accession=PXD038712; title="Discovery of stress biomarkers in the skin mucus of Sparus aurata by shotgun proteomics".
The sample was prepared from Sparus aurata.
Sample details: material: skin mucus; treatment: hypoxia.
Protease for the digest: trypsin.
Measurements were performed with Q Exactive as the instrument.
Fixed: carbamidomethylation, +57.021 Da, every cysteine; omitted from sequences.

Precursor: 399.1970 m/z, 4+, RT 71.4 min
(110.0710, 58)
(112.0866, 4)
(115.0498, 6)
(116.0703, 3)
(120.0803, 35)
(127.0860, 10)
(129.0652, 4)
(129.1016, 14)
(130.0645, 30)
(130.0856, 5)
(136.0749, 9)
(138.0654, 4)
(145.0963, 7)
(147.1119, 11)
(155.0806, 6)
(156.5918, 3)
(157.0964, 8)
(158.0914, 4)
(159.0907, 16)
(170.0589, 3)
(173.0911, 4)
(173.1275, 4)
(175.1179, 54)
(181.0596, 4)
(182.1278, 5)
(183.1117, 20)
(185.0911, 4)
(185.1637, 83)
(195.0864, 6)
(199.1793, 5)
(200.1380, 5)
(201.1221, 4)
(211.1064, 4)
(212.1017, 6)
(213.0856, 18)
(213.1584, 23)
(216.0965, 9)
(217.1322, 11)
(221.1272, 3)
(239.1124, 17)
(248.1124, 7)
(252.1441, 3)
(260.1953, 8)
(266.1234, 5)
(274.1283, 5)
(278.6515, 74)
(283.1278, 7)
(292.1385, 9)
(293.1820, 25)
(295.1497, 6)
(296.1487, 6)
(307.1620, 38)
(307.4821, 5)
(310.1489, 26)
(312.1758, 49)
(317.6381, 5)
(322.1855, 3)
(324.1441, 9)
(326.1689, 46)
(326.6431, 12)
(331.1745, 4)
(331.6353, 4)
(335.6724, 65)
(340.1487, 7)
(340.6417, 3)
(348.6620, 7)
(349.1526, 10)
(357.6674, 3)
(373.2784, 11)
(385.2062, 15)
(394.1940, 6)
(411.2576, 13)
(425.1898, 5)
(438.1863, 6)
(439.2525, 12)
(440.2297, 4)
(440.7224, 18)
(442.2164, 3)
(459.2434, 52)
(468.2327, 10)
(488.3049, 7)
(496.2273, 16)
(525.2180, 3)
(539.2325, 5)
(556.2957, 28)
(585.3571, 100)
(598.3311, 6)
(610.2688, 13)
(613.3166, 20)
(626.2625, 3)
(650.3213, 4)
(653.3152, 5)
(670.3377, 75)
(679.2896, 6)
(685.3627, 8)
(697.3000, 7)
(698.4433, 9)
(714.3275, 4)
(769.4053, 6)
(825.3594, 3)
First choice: ATHWNSQVGGPFHR
Confidence in the match: 99%
Chemical formula: C71H100N24O19 | Calculated monoisotopic mass: 1592.7597 Da | Precursor mass error: -0.5 ppm | Matched intensity: 58% | Protein: Desmoplakin b (LOC115591463, A0A671W225) | Organism: Sparus aurata | Order not shown by the fragments: A1-T2
Assigned peaks: 110.0710 = H immonium; 112.0866 = R-NH3 immonium; 115.0498 = GG internal; 120.0803 = F immonium; 129.1016 = VG-CO internal; 145.0963 = a2; 155.0806 = b2-H2O; 156.5918 = y2^2; 157.0964 = VG internal; 158.0914 = y1-NH3; 159.0907 = W immonium; 173.0911 = b2; 175.1179 = y1; 212.1017 = GGP internal; 216.0965 = SQ internal; 239.1124 = TH internal; 278.6515 = y4^2; 292.1385 = b3-H2O; 295.1497 = y2-NH3; 296.1487 = HW-CO internal; 307.1620 = y5^2; 310.1489 = b3; 312.1758 = y2; 324.1441 = HW internal; 335.6724 = y6^2; 340.1487 = b6-H2O^2; 340.6417 = b6-NH3^2; 349.1526 = b6^2; 385.2062 = y7^2; 425.1898 = THW internal; 438.1863 = HWN internal; 440.7224 = y8-NH3^2; 442.2164 = y3-NH3; 459.2434 = y3; 468.2327 = a4; 496.2273 = b4; 525.2180 = HWNS internal; 539.2325 = THWN internal; 556.2957 = y4; 610.2688 = b5; 613.3166 = y5; 653.3152 = y6-NH3; 670.3377 = y6; 679.2896 = b6-H2O; 697.3000 = b6; 769.4053 = y7; 825.3594 = b7